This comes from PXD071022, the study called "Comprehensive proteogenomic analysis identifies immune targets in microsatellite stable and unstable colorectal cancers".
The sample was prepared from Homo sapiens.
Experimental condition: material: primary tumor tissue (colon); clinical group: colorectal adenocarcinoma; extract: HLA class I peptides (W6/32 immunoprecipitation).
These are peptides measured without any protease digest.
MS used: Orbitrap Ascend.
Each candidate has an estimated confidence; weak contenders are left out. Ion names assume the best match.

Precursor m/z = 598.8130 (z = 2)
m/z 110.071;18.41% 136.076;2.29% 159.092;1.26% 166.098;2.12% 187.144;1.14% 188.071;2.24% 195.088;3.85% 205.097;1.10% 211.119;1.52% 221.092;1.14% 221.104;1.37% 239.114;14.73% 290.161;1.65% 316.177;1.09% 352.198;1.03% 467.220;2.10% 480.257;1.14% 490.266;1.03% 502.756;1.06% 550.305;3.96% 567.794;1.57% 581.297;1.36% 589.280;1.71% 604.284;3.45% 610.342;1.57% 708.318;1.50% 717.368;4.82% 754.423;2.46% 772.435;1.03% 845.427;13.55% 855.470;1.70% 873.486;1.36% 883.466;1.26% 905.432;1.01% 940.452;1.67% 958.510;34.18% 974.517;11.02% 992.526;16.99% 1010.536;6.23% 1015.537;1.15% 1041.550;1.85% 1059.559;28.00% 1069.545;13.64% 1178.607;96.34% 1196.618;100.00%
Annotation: y1 at 205.097 | y4 at 604.284 | y5 at 717.368 | y6 at 845.427 | y7 at 958.510 | y8 at 1059.559 | b2 at 239.114 | b3 at 352.198 | b4 at 480.257 | b8 at 992.526 | y8-H2O at 1041.550 | b2-H2O at 221.104 | b8-H2O at 974.517 | a2 at 211.119 | parent at 1196.618 | Imm-H at 110.071 | Imm-W at 159.092
Putative peptide: HTIQIRQDW
ID confidence: 0.99
Theoretical neutral mass: 1195.6098 Da; Share of listed intensity explained: 62%; Backbone bonds with an ion: 6 of 8; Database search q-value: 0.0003; Organism: Homo sapiens; Precursor neutral mass: 1195.611 Da; Order not fixed by the main ion series: R6-D8